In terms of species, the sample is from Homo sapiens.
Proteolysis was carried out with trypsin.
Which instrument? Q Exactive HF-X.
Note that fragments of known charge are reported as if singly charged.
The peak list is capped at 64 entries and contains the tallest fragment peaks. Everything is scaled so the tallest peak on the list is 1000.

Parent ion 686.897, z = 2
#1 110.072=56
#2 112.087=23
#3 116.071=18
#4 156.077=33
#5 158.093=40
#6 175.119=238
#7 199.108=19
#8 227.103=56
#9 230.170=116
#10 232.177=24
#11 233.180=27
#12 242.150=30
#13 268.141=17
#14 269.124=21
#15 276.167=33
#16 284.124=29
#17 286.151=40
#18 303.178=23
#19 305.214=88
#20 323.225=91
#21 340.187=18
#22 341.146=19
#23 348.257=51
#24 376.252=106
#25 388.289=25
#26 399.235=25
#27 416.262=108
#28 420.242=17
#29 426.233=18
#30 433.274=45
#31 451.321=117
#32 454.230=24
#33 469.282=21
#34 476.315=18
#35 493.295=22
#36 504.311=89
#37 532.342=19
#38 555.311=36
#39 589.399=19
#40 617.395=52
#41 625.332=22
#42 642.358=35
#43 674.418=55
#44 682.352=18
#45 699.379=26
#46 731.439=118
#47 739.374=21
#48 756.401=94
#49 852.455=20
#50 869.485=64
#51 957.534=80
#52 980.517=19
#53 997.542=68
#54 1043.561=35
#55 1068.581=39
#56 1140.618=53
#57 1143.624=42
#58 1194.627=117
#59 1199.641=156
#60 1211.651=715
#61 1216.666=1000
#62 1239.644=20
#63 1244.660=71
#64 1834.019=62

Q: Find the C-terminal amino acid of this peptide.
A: Arginine (R)

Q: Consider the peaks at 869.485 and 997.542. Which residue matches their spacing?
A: The gap equals 128.057 and corresponds to glutamine (Q), which has a residue mass of 128.059.

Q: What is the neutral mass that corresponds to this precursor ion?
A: It is 1371.779 Da, since (m/z − 1.00728) × 2 gives that value.

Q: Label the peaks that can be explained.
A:
175.119 y1
303.178 y2
416.262 y3
642.358 y5
699.379 y6
756.401 y7
869.485 y8
997.542 y9
376.252 b1
504.311 b2
617.395 b3
674.418 b4
731.439 b5
957.534 b7
158.093 y1-17
286.151 y2-17
399.235 y3-17
625.332 y5-17
682.352 y6-17
739.374 y7-17
852.455 y8-17
980.517 y9-17
348.257 a1
476.315 a2
589.399 a3
284.124 int(GPE)
340.187 int(PEL)
341.146 int(GGPE)
112.087 imm. R-17
305.214 intact tag

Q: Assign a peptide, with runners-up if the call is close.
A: [TMTpro]-AQLGGPELQR
Chance of being right: 99%
Not ruled out: none in contention

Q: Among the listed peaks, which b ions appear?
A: b1, b2, b3, b4, b5 and b7.

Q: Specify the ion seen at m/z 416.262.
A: m/z 416.262 = y3; the last 3 residues (LQR), charge 1+.

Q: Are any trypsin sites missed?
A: It has none.